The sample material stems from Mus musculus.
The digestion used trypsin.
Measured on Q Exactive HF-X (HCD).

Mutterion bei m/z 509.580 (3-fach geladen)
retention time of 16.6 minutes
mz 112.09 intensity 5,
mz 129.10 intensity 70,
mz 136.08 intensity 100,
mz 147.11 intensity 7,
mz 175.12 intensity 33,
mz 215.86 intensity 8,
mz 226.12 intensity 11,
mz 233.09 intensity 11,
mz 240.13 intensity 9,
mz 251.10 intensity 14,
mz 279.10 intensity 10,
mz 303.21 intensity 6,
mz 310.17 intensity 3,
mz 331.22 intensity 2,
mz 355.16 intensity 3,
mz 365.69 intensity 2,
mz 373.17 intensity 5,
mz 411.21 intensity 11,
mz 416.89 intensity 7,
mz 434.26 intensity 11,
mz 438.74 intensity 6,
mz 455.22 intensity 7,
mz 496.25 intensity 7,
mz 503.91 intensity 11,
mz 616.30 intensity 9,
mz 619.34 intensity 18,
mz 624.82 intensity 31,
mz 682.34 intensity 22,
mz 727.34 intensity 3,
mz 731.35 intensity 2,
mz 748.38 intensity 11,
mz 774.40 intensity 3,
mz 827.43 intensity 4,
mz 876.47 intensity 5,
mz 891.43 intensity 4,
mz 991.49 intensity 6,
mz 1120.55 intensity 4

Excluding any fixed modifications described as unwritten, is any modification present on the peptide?
No, nothing to report.

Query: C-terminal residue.
R (arginine).

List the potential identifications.
YDKEDKENAMKR (confidence 0.99)

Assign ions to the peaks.
| m/z | ion |
|---|---|
| 112.09 | imm(R-NH3) |
| 136.08 | imm(Y) |
| 175.12 | y1 |
| 251.10 | a2 |
| 279.10 | b2 |
| 303.21 | y2 |
| 310.17 | y5^2 |
| 355.16 | internal DKE-H2O |
| 365.69 | y6-H2O^2 |
| 373.17 | internal DKE |
| 416.89 | y10^3 |
| 434.26 | y3 |
| 438.74 | y7^2 |
| 455.22 | y11^3 |
| 496.25 | y8^2 |
| 503.91 | precursor-NH3^3 |
| 616.30 | y10-NH3^2 |
| 619.34 | y5 |
| 624.82 | y10^2 |
| 682.34 | y11^2 |
| 731.35 | y6-NH3 |
| 748.38 | y6 |
| 876.47 | y7 |
| 991.49 | y8 |
| 1120.55 | y9 |